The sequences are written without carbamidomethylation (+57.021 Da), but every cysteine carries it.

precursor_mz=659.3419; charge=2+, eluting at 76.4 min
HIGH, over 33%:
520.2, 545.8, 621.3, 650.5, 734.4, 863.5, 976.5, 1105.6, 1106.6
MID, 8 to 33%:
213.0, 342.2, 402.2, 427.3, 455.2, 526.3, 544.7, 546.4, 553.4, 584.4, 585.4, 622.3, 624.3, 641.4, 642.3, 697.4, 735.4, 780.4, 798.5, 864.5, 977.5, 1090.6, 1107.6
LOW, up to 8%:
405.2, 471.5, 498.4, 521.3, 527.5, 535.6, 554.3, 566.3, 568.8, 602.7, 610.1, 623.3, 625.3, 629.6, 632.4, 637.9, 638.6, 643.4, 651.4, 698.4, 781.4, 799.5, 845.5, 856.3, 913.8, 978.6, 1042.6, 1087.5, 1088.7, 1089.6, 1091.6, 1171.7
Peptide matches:
1. VIELELTDEEK: very strong
Chemical formula: C57H96N12O23; Precursor mass error: -1.4 ppm; Share of listed intensity explained: 70%; Bonds covered: 9 of 10; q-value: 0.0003; Protein match: Malate dehydrogenase (mdh, A0A7V9Z487); Position in protein: 284-294; Neutral mass: 1316.669 Da
What each peak is:
- b2, 213.0
- b3, 342.2
- y3, 405.2
- a4, 427.3
- b4, 455.2
- y4, 520.2
- y4 isotope, 521.3
- y9^2, 553.4
- b5-H2O, 566.3
- b5, 584.4
- b5 isotope, 585.4
- y5, 621.3
- y5 isotope, 622.3
- parent-H2O^2, 650.5
- b6, 697.4
- b6 isotope, 698.4
- y6, 734.4
- y6 isotope, 735.4
- b7-H2O, 780.4
- b7-H2O isotope, 781.4
- b7, 798.5
- b7 isotope, 799.5
- y7-H2O, 845.5
- y7, 863.5
- y7 isotope, 864.5
- y8, 976.5
- y8 isotope, 977.5
- b9, 1042.6
- y9-H2O, 1087.5
- y9-H2O isotope, 1088.7
- y9, 1105.6
- y9 isotope, 1106.6
- b10, 1171.7

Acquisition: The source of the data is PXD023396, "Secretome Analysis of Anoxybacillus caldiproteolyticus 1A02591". Sample from Thermaerobacillus caldiproteolyticus. Proteolytic enzyme: trypsin. Instrument: LTQ Orbitrap Elite, CID. Expect fragment mass errors of up to 0.5 m/z.